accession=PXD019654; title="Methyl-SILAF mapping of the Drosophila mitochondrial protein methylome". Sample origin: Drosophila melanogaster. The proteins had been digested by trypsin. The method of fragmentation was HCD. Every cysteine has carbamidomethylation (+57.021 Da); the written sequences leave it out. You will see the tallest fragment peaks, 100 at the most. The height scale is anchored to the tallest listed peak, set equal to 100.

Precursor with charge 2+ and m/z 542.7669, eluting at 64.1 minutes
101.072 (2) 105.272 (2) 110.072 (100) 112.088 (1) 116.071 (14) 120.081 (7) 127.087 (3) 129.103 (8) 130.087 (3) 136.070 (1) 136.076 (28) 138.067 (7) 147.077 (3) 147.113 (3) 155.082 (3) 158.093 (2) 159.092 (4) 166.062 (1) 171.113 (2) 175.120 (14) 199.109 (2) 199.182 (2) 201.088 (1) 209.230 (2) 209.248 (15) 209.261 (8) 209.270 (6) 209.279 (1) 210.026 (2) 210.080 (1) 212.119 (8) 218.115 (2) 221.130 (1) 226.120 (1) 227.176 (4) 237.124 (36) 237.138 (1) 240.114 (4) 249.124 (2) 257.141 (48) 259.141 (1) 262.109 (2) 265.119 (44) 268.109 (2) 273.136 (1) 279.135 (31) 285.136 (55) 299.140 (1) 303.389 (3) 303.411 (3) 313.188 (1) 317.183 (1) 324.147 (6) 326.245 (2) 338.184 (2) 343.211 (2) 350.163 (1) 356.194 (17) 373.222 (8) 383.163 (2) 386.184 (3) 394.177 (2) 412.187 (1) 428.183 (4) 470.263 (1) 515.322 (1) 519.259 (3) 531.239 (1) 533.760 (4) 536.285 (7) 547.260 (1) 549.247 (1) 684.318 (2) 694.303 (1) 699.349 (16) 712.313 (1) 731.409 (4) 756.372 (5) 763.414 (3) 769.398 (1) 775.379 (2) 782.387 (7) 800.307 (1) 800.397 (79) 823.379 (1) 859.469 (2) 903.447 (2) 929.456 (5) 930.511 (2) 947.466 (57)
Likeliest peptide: HFTYYPTR (0.99)
PTMs: none | Chemical formula: C52H69N13O13 | Error: +5.0 ppm | Share of listed intensity explained: 74% | Cleavages seen: 6 of 7 | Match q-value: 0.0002 | Observed mass: 1083.519 Da | Cleavage: one end was not made by the enzyme | Residues whose order the peaks leave open: P6-T7
Fragment ions:
110.07 Imm-H
800.40 y6
947.47 y7
285.14 b2
257.14 a2
265.12 int TY
237.12 int TY-CO
136.08 Imm-Y
356.19 y3-NH3
699.35 y5
175.12 y1
373.22 y3
536.29 y4
782.39 y6-H2O
120.08 Imm-F
929.46 y7-H2O
428.18 int TYY
533.76 parent-H2O²⁺
519.26 y4-NH3
386.18 b3
684.32 a5
394.18 int FTY-H2O
199.11 int PT
171.11 int PT-CO
249.12 int FT
158.09 y1-NH3
221.13 int FT-CO
712.31 b5
549.25 b4
112.09 Imm-R-NH3
259.14 y2-NH3
694.30 b5-H2O
412.19 int FTY
531.24 b4-H2O